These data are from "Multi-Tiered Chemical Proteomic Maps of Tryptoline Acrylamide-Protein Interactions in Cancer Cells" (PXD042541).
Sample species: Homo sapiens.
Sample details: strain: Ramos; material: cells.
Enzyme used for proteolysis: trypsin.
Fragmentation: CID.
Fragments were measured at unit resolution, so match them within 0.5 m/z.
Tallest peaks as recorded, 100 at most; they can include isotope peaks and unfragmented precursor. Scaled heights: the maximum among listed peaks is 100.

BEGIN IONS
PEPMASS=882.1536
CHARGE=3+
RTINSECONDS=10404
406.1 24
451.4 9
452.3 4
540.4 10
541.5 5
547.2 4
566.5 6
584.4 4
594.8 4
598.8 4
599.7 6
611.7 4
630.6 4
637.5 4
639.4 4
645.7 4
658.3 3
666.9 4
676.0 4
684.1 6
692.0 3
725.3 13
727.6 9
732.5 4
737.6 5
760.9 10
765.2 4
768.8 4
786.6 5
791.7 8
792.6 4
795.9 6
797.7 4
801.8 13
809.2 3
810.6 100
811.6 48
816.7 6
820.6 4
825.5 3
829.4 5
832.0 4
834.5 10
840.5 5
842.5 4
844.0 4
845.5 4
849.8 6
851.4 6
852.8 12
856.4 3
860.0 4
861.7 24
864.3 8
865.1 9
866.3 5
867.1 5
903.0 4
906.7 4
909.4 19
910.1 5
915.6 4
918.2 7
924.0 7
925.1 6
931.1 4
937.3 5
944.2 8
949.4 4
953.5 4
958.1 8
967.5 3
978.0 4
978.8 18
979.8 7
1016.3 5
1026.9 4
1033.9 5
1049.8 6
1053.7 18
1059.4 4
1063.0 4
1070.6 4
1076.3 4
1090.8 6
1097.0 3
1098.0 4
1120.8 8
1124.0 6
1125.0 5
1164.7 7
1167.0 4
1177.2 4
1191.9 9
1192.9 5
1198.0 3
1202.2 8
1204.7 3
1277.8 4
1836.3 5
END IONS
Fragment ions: 451.4 y1 +K[TMTpro], 566.5 y2 +D, 810.6 y4 +PF, 406.1 y4^2, 727.6 y11^2, 540.4 b5, 637.5 b6 +P, 978.8 b9 +ELV, 1049.8 b10 +A, 1120.8 b11 +A, 1191.9 b12 +A, 725.3 b15^2 +SAV, 760.9 b16^2 +A, 861.7 b18^2 +DS, 906.7 y5-NH3, 1277.8 y9-H2O, 852.8 b18-H2O^2, 909.4 b19-H2O^2, 541.5 b5 isotope, 811.6 y4 isotope, 979.8 b9 isotope, 1192.9 b12 isotope
Proposed peptides: {"IEPLSPELVAAASAVADSLPFDK[TMTpro]": "confident, 99%"}
Molecular formula: C114[13C]7H195N25[15N]2O38 | Precursor error: +2.2 ppm | Cleavages seen: 12 of 22 | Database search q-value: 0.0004 | Protein match: Small ribosomal subunit protein mS31 (MRPS31, Q92665) | Neutral mass: 2643.439 Da | Order not shown by the fragments: I1-S5, E7-V9, S13-V15, D17-S18, P20-F21